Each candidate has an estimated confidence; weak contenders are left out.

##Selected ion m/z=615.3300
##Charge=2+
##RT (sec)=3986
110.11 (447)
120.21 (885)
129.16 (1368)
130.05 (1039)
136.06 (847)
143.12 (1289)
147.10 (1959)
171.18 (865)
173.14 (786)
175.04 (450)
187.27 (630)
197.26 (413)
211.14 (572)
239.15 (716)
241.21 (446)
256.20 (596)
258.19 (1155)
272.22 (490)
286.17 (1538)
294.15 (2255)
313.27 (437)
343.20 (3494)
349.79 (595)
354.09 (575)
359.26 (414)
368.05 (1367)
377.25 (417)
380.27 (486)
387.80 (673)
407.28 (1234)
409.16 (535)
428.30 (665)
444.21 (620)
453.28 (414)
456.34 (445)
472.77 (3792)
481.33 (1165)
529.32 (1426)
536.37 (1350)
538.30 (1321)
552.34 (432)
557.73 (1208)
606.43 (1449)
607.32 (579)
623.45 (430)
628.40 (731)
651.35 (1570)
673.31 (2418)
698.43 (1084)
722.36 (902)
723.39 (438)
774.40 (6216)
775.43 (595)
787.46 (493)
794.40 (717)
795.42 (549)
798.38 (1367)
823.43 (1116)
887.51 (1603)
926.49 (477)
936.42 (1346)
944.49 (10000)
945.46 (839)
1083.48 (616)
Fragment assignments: 944.49 is y8, 774.40 is y6, 472.77 is y8++, 343.20 is b4, 673.31 is y5, 294.15 is y2, 147.10 is y1, 887.51 is y7, 286.17 is b3, 606.43 is precursor-H2O++, 529.32 is y9++ or a6, 129.16 is y1-H2O, 536.37 is y4, 936.42 is b9, 407.28 is y3, 557.73 is y10++, 258.19 is a3, 823.43 is b8, 120.21 is Imm-F, 945.46 is y8 isotope, 173.14 is b2, 387.80 is y6++, 428.30 is a5, 444.21 is y7++, 1083.48 is b10, 775.43 is y6 isotope, 926.49 is y8-H2O, 110.11 is Imm-H, 456.34 is b5
Candidate: DGIGITHEIFK
Posterior probability: 99%
Theoretical neutral mass: 1228.6452 Da
Error: +0.2 ppm
Explained intensity: 67%
Protein's organism: Salmonella phage
Measured neutral mass: 1228.645 Da
Order not fixed by the main ion series: none

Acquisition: Taxon: Salmonella phage SPN3US. Experimental condition: material: cells; medium: M9CA medium with glucose. The proteins had been digested by trypsin. Spectra from Orbitrap Fusion Lumos. Fragment masses are of low resolution, good to about 0.5 m/z.